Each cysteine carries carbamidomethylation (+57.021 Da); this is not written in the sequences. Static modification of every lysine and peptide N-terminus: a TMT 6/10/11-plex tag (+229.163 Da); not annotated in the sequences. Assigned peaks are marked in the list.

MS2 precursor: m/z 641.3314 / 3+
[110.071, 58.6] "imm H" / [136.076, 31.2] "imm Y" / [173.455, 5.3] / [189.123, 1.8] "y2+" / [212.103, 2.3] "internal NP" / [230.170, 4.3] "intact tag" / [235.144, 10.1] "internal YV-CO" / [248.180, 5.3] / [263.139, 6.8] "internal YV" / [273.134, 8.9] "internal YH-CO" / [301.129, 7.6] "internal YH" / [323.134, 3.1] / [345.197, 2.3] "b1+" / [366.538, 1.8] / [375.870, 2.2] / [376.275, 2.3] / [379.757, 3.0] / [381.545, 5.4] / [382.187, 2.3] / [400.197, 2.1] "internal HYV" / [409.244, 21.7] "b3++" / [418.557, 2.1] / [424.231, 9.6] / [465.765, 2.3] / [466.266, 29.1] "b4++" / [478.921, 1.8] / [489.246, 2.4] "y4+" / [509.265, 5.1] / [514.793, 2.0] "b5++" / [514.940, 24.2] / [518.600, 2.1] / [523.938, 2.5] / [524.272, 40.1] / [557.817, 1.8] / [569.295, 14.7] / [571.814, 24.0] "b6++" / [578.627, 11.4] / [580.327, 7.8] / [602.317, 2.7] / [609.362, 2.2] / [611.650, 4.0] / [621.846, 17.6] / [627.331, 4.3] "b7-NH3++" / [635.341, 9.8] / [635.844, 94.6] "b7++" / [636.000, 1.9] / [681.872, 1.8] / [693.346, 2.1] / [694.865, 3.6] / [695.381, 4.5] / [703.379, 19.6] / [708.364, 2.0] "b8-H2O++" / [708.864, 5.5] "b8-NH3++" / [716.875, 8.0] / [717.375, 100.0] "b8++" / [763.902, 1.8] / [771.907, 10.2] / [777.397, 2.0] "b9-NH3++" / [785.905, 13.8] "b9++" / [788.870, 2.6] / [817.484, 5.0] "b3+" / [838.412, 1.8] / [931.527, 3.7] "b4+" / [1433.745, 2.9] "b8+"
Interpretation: DKDNPNQYHYVA
Certainty: 99%
Calculated monoisotopic mass: 1920.9736 Da; Mass error: -0.6 ppm; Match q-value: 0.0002; Taxon: Homo sapiens; Precursor neutral mass: 1920.972 Da; Stretches of unproven order: K2-D3, V11-A12

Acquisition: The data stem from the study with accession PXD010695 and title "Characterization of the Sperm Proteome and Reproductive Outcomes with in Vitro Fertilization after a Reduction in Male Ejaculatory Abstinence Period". In terms of species, the sample is from Homo sapiens. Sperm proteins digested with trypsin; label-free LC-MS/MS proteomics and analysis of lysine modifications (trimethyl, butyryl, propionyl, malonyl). Proteolysis was carried out with trypsin. Fragmentation was carried out by HCD, with Orbitrap Fusion as the instrument.